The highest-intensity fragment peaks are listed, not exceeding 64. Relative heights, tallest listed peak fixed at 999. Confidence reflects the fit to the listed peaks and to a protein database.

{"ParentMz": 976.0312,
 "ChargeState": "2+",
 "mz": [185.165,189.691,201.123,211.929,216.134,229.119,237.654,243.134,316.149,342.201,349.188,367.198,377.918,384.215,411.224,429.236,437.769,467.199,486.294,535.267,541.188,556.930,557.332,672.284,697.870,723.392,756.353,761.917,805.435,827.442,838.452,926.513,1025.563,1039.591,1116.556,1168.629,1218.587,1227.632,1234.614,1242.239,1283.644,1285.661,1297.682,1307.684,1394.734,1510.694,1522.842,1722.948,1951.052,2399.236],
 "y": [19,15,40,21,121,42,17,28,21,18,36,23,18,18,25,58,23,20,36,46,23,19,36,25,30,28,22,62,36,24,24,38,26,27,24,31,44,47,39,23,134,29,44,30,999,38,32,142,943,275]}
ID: LDISKPEEIVTFSGFLR (high)
Cleavages seen: 9 of 16 | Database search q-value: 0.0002
Peak labels: 201.12 a2 | 216.13 SK internal | 229.12 b2 | 243.13 EI internal | 316.15 DIS internal | 342.20 b3 | 411.22 b4-H2O | 429.24 b4 | 557.33 b5 | 697.87 y12^2 | 761.92 y13^2 | 805.44 y14^2 | 827.44 y7 | 926.51 y8 | 1025.56 b9 | 1039.59 y9 | 1168.63 y10 | 1297.68 y11 | 1394.73 y12 | 1522.84 y13 | 1722.95 y15 | 1951.05 precursor

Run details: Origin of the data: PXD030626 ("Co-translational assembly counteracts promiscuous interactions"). The sample comes from Saccharomyces cerevisiae. Recorded for this sample: material: affinity pull-down eluate. Enzyme: trypsin. Instrument used: Orbitrap Fusion Lumos. Charge deconvolution was applied to those fragments whose charge was readable.